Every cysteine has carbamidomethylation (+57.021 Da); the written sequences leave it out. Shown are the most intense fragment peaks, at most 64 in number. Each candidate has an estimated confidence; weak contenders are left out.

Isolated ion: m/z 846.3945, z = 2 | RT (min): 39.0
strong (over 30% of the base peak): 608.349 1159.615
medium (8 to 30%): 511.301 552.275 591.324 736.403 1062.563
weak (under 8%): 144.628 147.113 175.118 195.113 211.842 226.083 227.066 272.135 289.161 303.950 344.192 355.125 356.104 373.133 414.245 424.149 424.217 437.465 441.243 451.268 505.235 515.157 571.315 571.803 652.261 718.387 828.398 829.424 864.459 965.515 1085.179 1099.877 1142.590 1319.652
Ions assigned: 175.118 is y1; 414.245 is y4; 511.301 is y5; 608.349 is y6; 736.403 is y7; 864.459 is y8; 965.515 is y9; 1062.563 is y10; 1159.615 is y11; 1319.652 is y12; 373.133 is b3; 591.324 is y6-NH3; 424.217 is y8-NH3^2; 1142.590 is y11-NH3; 571.315 is y11-H2O^2; 571.803 is y11-NH3^2; 226.083 is b2-H2O; 227.066 is b2-NH3; 355.125 is b3-H2O; 356.104 is b3-NH3; 515.157 is b4-H2O; 195.113 is internal-PP; 552.275 is internal-PPTQQ
Potential peptides: {"QDECPPTQQPPPAAR": "99%"}
Elemental formula: C70H110N22O25S | Calculated mass: 1690.7733 Da | Precursor error: +0.7 ppm | Matched intensity: 82% | Bonds covered: 10 of 14 | Protein match: Uncharacterized protein (g.33582, A0A1B6FRK8) | Location: 15-29 | Neutral mass: 1690.774 Da | Stretches of unproven order: Q1-E3, P12-A14

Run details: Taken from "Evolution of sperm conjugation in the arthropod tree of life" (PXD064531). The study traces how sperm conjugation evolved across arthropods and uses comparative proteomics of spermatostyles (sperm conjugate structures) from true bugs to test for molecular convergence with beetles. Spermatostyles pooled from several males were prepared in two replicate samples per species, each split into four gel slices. The sample: organism: Cuerna striata; material: spermatostyles (pooled from several males); extract: SDS-PAGE gel slice, in-gel tryptic digest; fraction: gel slice 2. The digest was prepared with trypsin. Analysis was carried out on Orbitrap Fusion Lumos.